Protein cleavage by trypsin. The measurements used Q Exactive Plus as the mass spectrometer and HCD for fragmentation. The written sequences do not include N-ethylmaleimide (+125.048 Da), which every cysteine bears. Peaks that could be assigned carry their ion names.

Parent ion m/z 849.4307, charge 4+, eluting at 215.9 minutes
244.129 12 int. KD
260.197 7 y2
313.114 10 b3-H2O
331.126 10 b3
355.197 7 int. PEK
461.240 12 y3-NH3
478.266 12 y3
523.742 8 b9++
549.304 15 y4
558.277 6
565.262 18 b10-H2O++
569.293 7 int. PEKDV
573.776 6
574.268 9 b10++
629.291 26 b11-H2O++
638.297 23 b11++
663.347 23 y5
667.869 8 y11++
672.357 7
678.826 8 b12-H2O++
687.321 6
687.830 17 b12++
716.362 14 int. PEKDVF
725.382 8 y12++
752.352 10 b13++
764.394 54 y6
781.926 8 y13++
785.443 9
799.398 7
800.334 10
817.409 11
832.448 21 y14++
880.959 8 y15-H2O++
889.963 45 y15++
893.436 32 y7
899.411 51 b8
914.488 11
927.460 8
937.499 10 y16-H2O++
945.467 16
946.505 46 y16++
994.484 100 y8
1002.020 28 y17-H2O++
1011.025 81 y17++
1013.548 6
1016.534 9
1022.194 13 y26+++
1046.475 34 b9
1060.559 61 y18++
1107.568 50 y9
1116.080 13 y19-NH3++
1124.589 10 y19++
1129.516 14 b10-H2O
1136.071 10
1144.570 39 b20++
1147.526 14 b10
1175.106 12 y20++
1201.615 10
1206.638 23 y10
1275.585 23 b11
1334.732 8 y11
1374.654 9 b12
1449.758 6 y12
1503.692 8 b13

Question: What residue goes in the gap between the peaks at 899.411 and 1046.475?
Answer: That is a gap of 147.064, so it matches phenylalanine (F) (residue mass 147.068).

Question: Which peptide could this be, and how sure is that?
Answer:
- DTNPEKDVFTQVEIDTLDKVITETNAW[+31.9898]LK (confidence 0.90)